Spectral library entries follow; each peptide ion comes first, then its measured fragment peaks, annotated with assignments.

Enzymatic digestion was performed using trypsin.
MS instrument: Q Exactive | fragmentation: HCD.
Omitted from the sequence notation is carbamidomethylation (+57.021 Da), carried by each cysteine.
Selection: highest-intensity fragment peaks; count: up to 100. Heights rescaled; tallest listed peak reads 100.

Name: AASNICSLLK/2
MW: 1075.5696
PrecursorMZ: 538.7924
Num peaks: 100
101.072 23
102.055 16
104.053 20
110.072 49
115.087 46 a2+
120.081 100
129.102 33 y1-H2O+
130.087 24 y1-NH3+
136.076 71
143.082 53 b2+
143.118 22
147.113 48 y1+
156.077 6
157.134 50
159.077 7
159.092 13
159.113 15
166.054 37
169.133 18
171.113 19
173.092 7
173.129 5
175.119 35
185.128 32
185.165 16
187.107 12
187.145 28
197.128 17
199.108 23
199.181 20
200.139 6
201.124 12
202.081 20
213.159 11
215.139 14
217.136 6
226.119 5
227.103 39
227.175 16
230.115 5 b3+
233.129 16
233.165 30
237.090 14
242.149 7
243.133 6
245.128 5
246.127 18
260.106 22
260.197 13 y2+
261.092 7
261.123 15
261.160 22
268.165 5
274.122 7
276.133 5
278.118 6
279.137 43
298.140 35
299.139 7
300.063 6
301.059 5
308.184 16
313.121 5
315.167 5
347.680 5
361.154 12
390.166 12
425.225 16
456.749 29
460.315 15 y4+
477.249 13
497.296 6
518.308 16
521.266 15
593.304 6
615.364 82
620.344 59 y5+
652.316 12
661.297 5
686.400 62
694.347 13
701.387 7
710.357 7
733.432 31 y6+
751.369 6
752.375 7
758.360 14
802.468 12
815.442 61
817.438 7
847.466 19 y7+
848.456 16
849.425 13
850.443 5
861.486 17
891.426 5
912.497 16
913.477 5
934.498 53 y8+
964.471 12
Reliability: 99%